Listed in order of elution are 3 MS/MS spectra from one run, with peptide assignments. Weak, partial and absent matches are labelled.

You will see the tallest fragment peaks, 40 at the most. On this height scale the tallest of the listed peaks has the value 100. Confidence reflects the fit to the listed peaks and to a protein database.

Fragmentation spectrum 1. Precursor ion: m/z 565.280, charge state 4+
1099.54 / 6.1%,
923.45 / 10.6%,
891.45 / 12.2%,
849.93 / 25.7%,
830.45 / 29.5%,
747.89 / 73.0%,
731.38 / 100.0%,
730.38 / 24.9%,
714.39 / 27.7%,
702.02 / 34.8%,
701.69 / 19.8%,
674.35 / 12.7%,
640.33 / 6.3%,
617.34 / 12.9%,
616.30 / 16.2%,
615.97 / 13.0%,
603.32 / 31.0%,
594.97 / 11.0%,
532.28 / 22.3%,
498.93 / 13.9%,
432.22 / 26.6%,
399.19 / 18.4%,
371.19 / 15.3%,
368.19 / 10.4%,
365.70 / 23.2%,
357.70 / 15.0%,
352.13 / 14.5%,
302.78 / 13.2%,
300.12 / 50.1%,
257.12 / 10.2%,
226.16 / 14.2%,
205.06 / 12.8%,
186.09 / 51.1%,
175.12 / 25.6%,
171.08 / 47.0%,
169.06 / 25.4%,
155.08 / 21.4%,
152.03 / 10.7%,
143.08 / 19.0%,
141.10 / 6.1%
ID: GQAGVM[Oxidation]GFP[Oxidation]GPKGAAGEPGKAGER
How sure: 30%
Measured neutral mass: 2257.091 Da
Peak identities:
175.12  y1
432.22  y4
617.34  y6
714.39  y7
357.70  y7^2
1099.54  y12
747.89  y16^2
498.93  y16^3
849.93  y18^2
923.45  y19^2
615.97  y19^3
186.09  b2
257.12  b3
891.45  y19-CH4SO^2
169.06  b2-NH3
352.13  int(M[Oxidation]GF)
616.30  y19^3 iso1

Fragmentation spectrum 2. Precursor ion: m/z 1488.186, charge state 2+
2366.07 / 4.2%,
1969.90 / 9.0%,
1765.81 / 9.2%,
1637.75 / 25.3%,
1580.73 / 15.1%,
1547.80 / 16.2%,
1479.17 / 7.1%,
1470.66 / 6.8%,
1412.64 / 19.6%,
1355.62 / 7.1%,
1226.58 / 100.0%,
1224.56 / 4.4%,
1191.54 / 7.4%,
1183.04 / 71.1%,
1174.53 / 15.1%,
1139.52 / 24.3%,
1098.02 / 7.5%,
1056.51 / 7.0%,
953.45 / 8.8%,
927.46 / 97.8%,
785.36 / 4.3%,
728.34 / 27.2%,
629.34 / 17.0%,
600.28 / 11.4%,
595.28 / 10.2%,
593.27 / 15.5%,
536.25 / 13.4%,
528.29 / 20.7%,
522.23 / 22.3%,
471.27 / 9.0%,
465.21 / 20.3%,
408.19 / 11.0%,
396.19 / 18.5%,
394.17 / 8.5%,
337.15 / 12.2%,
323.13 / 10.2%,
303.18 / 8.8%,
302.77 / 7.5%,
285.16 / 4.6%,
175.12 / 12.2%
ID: GP[Oxidation]P[Oxidation]GAAGAP[Oxidation]GPQGFQGPAGEP[Oxidation]GEP[Oxidation]GQTGPAGAR
How sure: 75%
Measured neutral mass: 2974.357 Da
Peak identities:
175.12  y1
303.18  y3
471.27  y5
528.29  y6
629.34  y7
927.46  y10
1056.51  y11
1226.58  y13
1355.62  y14
1412.64  y15
1580.73  y17
1637.75  y18
1765.81  y19
1969.90  y21
1098.02  y23^2
1183.04  y25^2
1174.53  y25-NH3^2
323.13  b4-H2O
394.17  b5-H2O
465.21  b6-H2O
522.23  b7-H2O
593.27  b8-H2O
1479.17  prec-H2O^2
396.19  int(P[Oxidation]GPQ)
600.28  int(P[Oxidation]GPQGF)

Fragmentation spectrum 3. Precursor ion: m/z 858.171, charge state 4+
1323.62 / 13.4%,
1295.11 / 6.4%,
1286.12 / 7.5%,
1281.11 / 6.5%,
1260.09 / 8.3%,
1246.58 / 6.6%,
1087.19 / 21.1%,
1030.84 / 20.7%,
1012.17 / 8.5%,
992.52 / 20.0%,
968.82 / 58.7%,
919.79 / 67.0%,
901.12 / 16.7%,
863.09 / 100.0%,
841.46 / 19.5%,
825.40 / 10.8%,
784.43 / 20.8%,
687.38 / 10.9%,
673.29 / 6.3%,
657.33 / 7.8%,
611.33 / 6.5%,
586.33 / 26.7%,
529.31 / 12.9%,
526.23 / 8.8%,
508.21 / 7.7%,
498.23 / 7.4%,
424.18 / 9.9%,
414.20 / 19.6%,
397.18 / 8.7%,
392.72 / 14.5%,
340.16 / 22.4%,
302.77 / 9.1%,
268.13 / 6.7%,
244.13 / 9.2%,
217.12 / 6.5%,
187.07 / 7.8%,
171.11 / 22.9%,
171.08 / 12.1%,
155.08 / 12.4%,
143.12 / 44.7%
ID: no peptide assigned
Measured neutral mass: 3428.655 Da

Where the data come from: Sample organism: Homo sapiens. The sample: material: dental calculus; extract: demineralized, SP3 protein extraction. The sample was digested using trypsin. Spectra from Q Exactive.